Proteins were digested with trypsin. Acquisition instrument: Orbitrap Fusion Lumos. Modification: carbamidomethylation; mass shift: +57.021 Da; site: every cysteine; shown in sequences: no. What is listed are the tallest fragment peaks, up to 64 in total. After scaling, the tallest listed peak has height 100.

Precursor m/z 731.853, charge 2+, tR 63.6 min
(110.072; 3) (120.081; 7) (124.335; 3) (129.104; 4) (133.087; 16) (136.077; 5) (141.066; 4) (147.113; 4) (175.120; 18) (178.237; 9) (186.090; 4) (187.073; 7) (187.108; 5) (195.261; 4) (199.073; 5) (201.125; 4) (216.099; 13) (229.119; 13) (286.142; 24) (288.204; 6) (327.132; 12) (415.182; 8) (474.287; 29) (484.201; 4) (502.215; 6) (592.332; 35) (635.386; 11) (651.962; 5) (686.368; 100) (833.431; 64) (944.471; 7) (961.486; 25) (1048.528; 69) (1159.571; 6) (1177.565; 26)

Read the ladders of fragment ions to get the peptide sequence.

Charge 2+ and m/z 731.853 put the neutral mass of the precursor at 1461.691 Da.

y ions, from the C-terminus, starting at water plus a proton (19.018):
y1 175.120: +156.102 = R
y2 288.204: +113.084 = L/I
y3 474.287: +186.083 = W
y5 686.368: +212.081 = possibly D + P (order not shown)
y6 833.431: +147.063 = F
y7 961.486: +128.055 = Q
y8 1048.528: +87.042 = S
y9 1177.565: +129.037 = E
From: last y ion; to: whole peptide (MH+); difference: 285.13 = possibly E + R, or V + W (order not shown)

b series read N-terminus first; origin at a proton (1.007):
b? 187.073: +186.066 = possibly W, or A + D, or E + G (order not shown)
b? 286.142: +99.069 = V
b? 415.182: +129.040 = E
b? 502.215: +87.033 = S

Result: <186.066>VESQF<212.081>WLR, incomplete where a mass is shown. Read L as L or I.

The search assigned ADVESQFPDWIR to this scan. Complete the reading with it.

The gap of 186.066 is AD, calculated 186.064.
The gap of 212.081 is PD, calculated 212.080.
Its calculated mass is 1461.689 Da, and the precursor gives 1461.691.

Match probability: 99%
Fragment annotation: imm. F at 120.081 | y1+ at 175.120 | b2+ at 187.073 | int. VE-CO at 201.125 | int. SQ at 216.099 | int. VE at 229.119 | b3+ at 286.142 | y2+ at 288.204 | b4+ at 415.182 | y3+ at 474.287 | b5-H2O+ at 484.201 | b5+ at 502.215 | y5+ at 686.368 | y6+ at 833.431 | y7-NH3+ at 944.471 | y7+ at 961.486 | y8+ at 1048.528 | y9-H2O+ at 1159.571 | y9+ at 1177.565